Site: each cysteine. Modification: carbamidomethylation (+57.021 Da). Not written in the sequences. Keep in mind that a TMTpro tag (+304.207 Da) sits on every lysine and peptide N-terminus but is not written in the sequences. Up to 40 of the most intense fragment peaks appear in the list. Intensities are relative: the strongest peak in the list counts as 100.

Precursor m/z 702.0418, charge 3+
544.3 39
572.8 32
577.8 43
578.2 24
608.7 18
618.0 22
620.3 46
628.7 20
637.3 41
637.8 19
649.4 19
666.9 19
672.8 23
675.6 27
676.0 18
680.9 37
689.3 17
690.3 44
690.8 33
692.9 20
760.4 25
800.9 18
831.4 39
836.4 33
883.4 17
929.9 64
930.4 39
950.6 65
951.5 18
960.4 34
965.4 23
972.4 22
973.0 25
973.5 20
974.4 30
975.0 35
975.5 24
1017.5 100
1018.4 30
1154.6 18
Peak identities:
y7+ 760.4
y8+ +A 831.4
y9+ +E 960.4
y10+ +G 1017.5
y11+ +H 1154.6
y11++ 577.8
b4+ 689.3
b5+ +F 836.4
b6+ +N 950.6
b7++ +H 544.3
b8++ +G 572.8
b9++ +E 637.3
b10++ +A 672.8
b13++ +NAA 800.9
b16++ +SIE 965.4
b6+ iso1 951.5
y10+ iso1 1018.4
Proposed sequence: ALSLFNHGEANAASIER 99%
Formula: C85[13C]7H147N25[15N]2O29
Theoretical neutral mass: 2103.1034 Da
Cleavages seen: 9 of 16
Precursor neutral mass: 2103.104 Da
Residues the ladder does not order: A1-L4, N11-A13, S14-E16

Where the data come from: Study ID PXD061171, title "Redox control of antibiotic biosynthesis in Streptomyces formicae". The sample analysed here came from Streptomyces formicae. The sample: material: whole-cell biomass; medium: SFM agar; time: 5 days growth. Protease used: trypsin. For these measurements the instrument was Orbitrap Eclipse and fragmentation was done by CID. Low-resolution MS/MS; allow 0.5 m/z on fragment masses.